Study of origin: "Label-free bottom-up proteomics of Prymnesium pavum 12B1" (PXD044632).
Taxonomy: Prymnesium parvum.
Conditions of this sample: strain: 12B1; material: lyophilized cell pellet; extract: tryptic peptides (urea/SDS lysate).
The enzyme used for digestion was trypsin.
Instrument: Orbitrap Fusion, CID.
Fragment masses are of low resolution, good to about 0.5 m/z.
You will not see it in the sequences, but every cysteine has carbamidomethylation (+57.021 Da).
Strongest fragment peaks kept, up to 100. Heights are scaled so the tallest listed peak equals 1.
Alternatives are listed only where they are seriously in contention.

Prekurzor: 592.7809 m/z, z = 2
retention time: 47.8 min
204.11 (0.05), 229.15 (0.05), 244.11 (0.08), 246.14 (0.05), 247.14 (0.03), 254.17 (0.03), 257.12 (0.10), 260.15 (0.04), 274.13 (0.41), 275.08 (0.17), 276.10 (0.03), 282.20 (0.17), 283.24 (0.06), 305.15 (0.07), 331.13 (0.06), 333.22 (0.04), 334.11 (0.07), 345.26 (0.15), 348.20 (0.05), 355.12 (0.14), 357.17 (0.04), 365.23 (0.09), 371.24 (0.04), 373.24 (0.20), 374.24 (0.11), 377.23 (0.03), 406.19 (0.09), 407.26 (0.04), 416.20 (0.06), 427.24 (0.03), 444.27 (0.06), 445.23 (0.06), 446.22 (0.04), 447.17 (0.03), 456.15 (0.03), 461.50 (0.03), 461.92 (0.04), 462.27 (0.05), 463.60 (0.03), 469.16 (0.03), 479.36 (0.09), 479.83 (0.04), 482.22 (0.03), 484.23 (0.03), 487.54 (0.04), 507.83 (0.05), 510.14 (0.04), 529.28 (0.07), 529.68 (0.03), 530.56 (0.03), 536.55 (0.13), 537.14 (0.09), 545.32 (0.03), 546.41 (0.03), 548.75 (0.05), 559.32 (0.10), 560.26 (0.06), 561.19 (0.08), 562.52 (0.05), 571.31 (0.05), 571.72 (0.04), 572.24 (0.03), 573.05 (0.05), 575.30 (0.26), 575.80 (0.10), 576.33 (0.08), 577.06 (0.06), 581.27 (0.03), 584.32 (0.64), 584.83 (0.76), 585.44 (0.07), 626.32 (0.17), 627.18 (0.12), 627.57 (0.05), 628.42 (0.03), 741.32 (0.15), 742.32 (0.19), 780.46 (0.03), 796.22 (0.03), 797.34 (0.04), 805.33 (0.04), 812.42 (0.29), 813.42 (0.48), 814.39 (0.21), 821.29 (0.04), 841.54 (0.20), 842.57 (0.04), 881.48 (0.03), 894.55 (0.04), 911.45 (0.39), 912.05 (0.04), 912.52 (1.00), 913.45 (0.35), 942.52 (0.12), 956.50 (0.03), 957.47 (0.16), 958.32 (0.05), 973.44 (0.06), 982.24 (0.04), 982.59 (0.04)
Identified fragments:
204.11  y2
305.15  y3
406.19  y4
626.32  y6
741.32  y7
812.42  y8
911.45  y9
536.55  y10++
274.13  b2
373.24  b3
444.27  b4
559.32  b5
257.12  b2-NH3
355.12  b3-H2O
246.14  a2
345.26  a3
416.20  a4
Peptide call: LCVADGYTTGK
Assignment confidence: very strong
PTMs: only the fixed ones
Elemental formula: C50H81N13O18S
Precursor error: -6.0 ppm
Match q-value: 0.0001
Protein's organism: Prymnesium parvum
Precursor neutral mass: 1183.547 Da